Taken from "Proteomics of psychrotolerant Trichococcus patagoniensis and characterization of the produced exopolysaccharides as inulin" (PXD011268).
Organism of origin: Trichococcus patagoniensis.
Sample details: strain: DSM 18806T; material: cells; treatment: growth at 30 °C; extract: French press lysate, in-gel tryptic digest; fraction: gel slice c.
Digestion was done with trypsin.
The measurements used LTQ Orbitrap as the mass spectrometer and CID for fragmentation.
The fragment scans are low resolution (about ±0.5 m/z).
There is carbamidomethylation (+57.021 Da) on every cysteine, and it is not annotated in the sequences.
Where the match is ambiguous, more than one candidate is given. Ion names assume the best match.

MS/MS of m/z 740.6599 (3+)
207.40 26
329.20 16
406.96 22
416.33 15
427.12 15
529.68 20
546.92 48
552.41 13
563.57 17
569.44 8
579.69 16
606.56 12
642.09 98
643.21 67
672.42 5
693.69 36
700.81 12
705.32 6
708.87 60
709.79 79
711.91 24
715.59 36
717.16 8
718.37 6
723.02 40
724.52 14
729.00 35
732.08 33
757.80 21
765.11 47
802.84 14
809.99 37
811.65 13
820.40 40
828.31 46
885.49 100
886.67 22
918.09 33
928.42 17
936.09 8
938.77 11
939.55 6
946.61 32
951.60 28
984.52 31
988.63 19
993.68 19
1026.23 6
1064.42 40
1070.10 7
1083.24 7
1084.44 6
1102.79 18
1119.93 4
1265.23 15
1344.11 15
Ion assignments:
ion	m/z
a2	207.40
y5-H2O	563.57
b6	693.69
y6	709.79
b14-H2O 2+	811.65
y15 2+	885.49
y17 2+	993.68
b10-H2O	1102.79
Possible sequences:
1. SFESNQNQGQYNNQYSSPK	0.90
Mods: none
Chemical formula: C93H134N28O36
Precursor error: +2.8 ppm
Share of listed intensity explained: 21%
Backbone bonds with an ion: 4 of 18
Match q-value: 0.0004
Organism: Trichococcus patagoniensis
Precursor neutral mass: 2218.958 Da
Order taken from the database: S1-F2, E3-S4, N5-Q6, N7-N13, Q14-K19